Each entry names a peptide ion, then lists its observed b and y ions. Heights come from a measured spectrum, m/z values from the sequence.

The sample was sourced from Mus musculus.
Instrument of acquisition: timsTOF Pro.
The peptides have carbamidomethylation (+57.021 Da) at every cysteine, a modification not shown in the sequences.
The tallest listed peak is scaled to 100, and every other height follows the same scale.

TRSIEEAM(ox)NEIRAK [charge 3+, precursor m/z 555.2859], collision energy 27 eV
- (358.682, 100) b6++
- (365.714, 51) y6++
- (374.251, 45) y3
- (439.232, 67) y7++
- (458.272, 79) b4
- (467.719, 79) b8++
- (487.335, 49) y4
- (524.740, 73) b9++
- (539.271, 38) y9++
- (587.315, 71) b5
- (589.261, 64) b10++
- (616.378, 58) y5
- (716.357, 50) b6
- (730.421, 37) y6
- (787.394, 53) b7
- (877.456, 57) y7
- (934.430, 36) b8

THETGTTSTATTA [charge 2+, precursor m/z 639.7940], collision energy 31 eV
- (469.204, 100) b4
- (526.226, 80) b5
- (627.273, 84) b6
- (728.321, 72) b7
- (815.353, 66) b8
- (916.401, 40) b9
- (987.438, 42) b10
- (1088.485, 82) b11

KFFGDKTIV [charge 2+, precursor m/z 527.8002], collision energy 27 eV
- (423.239, 68) b3
- (460.313, 51) y4
- (575.340, 36) y5
- (595.287, 56) b5
- (632.361, 49) y6
- (723.382, 83) b6
- (779.430, 100) y7
- (824.430, 33) b7
- (926.498, 72) y8
- (937.514, 61) b8

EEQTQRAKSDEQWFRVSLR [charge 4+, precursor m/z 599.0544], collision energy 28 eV
- (474.303, 37) y4
- (546.309, 47) y8++
- (587.278, 6) b10++
- (668.344, 25) y10++
- (711.860, 100) y11++
- (843.396, 35) b7

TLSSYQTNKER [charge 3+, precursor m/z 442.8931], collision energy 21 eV
- (304.162, 9) y2
- (388.206, 4) y6++
- (432.257, 7) y3
- (469.738, 12) y7++
- (513.254, 15) y8++
- (546.299, 13) y4
- (556.770, 100) y9++
- (576.780, 8) b10++
- (613.312, 18) y10++
- (647.347, 17) y5
- (680.325, 4) b6
- (775.406, 12) y6
- (938.469, 7) y7
- (1025.501, 3) y8

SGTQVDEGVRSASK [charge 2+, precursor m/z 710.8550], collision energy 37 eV
- (374.167, 100) b4
- (392.214, 37) y4
- (473.235, 10) b5
- (548.315, 50) y5
- (588.262, 65) b6
- (647.383, 40) y6
- (704.405, 39) y7
- (833.448, 65) y8
- (948.474, 77) y9
- (1047.543, 28) y10

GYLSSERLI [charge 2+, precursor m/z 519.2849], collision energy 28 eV
- (334.176, 30) b3
- (421.208, 20) b4
- (530.330, 28) y4
- (617.362, 41) y5
- (704.394, 100) y6
- (793.384, 20) b7
- (817.478, 31) y7
- (906.468, 32) b8

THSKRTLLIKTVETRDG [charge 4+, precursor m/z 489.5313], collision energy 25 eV
- (389.190, 37) y7++
- (448.215, 30) y4
- (453.238, 27) y8++
- (454.241, 25) b4
- (469.283, 62) b8++
- (525.825, 46) b9++
- (566.322, 45) y10++
- (577.258, 100) y5
- (589.872, 35) b10++
- (622.864, 33) y11++
- (640.396, 44) b11++
- (676.326, 39) y6
- (711.390, 27) b6
- (777.374, 23) y7
- (815.486, 36) y14++
- (824.474, 45) b7
- (905.469, 18) y8
- (937.558, 24) b8
- (1050.642, 5) b9

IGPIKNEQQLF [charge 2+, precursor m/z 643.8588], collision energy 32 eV
- (381.250, 7) b4
- (407.229, 18) y3
- (509.345, 52) b5
- (535.287, 26) y4
- (623.388, 40) b6
- (752.430, 45) b7
- (778.373, 33) y6
- (880.489, 47) b8
- (906.468, 34) y7
- (1008.547, 100) b9
- (1019.552, 41) y8